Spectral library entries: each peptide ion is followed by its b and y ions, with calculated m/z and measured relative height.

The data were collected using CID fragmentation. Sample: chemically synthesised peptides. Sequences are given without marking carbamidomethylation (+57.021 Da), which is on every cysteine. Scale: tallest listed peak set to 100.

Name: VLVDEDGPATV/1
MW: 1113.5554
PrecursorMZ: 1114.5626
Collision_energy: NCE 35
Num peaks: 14
387.224 6 y4+
427.255 3 b4+
444.245 13 y5+
556.298 3 b5+
559.272 12 y6+
671.325 24 b6+
688.315 8 y7+
728.346 21 b7+
803.342 17 y8+
825.399 3 b8+
896.436 57 b9+
902.410 13 y9+
997.484 100 b10+
1015.494 2 y10+

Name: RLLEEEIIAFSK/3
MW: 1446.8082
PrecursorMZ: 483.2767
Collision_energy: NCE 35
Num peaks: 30
147.113 17 y1+
191.110 2 y3++
226.629 2 y4++
234.145 7 y2+
256.663 1 b4++
270.192 2 b2+
283.171 23 y5++
321.184 6 b5++
339.713 33 y6++
381.213 36 y3+
383.277 7 b3+
385.706 20 b6++
404.234 7 y7++
442.248 98 b7++
452.250 80 y4+
468.755 20 y8++
498.790 58 b8++
512.319 14 b4+
533.277 1 y9++
534.308 51 b9++
565.334 100 y5+
589.819 4 y10++
607.843 9 b10++
641.362 15 b5+
646.361 2 y11++
651.359 7 b11++
678.419 27 y6+
770.404 59 b6+
807.461 5 y7+
883.488 28 b7+

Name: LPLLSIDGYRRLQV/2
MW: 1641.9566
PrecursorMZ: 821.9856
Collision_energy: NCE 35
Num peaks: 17
324.228 10 b3+
437.312 6 b4+
446.262 16 y7++
515.330 8 y4+
524.344 5 b5+
603.833 3 y10++
637.428 3 b6+
642.875 11 b11++
660.375 5 y11++
699.417 8 b12++
716.917 8 y12++
752.455 60 b7+
763.446 47 b13++
765.444 10 y13++
891.516 100 y7+
1006.543 2 y8+
1128.641 3 b10+

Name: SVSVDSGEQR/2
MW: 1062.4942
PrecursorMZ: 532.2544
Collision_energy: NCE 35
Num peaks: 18
175.119 5 y1+
187.108 24 b2+
274.140 8 b3+
303.178 6 y2+
346.154 1 y6++
373.208 4 b4+
432.220 8 y3+
439.204 41 y8++
488.235 17 b5+
489.242 17 y4+
575.267 4 b6+
576.274 22 y5+
632.289 3 b7+
691.301 58 y6+
761.331 3 b8+
790.369 16 y7+
877.401 100 y8+
889.390 7 b9+

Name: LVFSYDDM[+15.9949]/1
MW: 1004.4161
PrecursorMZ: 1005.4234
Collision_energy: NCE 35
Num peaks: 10
360.228 4 b3+
396.107 7 y3+
447.260 4 b4+
559.170 25 y4+
610.324 17 b5+
646.202 39 y5+
725.350 28 b6+
793.271 100 y6+
840.377 69 b7+
892.339 2 y7+

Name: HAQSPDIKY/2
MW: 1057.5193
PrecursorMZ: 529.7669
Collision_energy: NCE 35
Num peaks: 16
182.081 4 y1+
209.103 12 b2+
310.176 19 y2+
337.162 3 b3+
423.260 64 y3+
424.194 20 b4+
425.719 2 y7++
439.230 3 b8++
521.247 7 b5+
635.340 4 y5+
636.274 100 b6+
722.372 8 y6+
749.358 84 b7+
850.430 11 y7+
877.453 8 b8+
921.468 7 y8+

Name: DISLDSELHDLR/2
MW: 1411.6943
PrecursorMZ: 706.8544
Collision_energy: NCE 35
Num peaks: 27
229.118 7 b2+
288.203 62 y2+
316.150 14 b3+
391.711 1 y6++
403.230 16 y3+
429.234 4 b4+
435.227 7 y7++
492.741 6 y8++
540.289 34 y4+
544.261 6 b5+
549.283 15 y9++
563.257 1 b10++
592.799 100 y10++
619.799 1 b11++
631.293 17 b6+
649.341 52 y11++
653.373 24 y5+
760.336 5 b7+
782.416 12 y6+
869.448 46 y7+
873.420 10 b8+
984.474 51 y8+
1010.479 19 b9+
1097.559 10 y9+
1125.506 77 b10+
1184.591 22 y10+
1238.590 8 b11+

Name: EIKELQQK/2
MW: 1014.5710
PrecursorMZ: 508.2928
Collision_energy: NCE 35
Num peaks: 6
387.229 60 y6++
443.771 100 y7++
500.271 40 b4+
516.314 20 y4+
645.357 40 y5+
773.452 20 y6+